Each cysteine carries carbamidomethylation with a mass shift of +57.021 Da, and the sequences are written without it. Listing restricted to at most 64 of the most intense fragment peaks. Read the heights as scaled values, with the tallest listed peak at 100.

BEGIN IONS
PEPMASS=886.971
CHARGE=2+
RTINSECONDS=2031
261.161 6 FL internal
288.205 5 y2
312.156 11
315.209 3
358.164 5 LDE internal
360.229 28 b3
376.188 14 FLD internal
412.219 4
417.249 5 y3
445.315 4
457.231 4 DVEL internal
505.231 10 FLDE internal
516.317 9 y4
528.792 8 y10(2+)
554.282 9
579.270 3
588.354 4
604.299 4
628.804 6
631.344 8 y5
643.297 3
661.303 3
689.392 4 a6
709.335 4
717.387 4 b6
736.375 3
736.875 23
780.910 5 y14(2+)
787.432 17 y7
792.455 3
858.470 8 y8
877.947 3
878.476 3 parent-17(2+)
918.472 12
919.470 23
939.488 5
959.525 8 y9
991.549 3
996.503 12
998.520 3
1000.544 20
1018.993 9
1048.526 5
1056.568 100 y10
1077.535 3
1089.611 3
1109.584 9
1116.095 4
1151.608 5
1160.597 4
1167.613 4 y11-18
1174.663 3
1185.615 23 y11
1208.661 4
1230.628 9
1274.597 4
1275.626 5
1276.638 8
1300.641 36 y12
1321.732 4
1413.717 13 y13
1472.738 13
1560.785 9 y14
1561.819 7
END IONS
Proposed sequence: LVFLDEPTAGVDVELR (firm, 99%)
PTMs: none
Formula: C80H129N19O26
Backbone bonds with an ion: 12 of 15
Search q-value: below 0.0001
Protein match: ABC transporter, ATP-binding protein (MXAN_0554, Q1DEV0)
Residues: 155-170
Order taken from the database: L1-V2, G10-V11, L15-R16
Apparently also in the isolation window: SLGTAACPPYHLAIVIGGTSAEYALK (3+), giving b7 661.303, y9 939.488, y10 996.503, y11 1109.584, y12 1208.661

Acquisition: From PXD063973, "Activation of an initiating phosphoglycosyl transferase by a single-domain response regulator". The sample under study is from Myxococcus xanthus DK 1622. The sample: strain: DK1622 background; material: cells. The protein sample was treated with trypsin for digestion. Which instrument and fragmentation? Orbitrap Exploris 480 and HCD.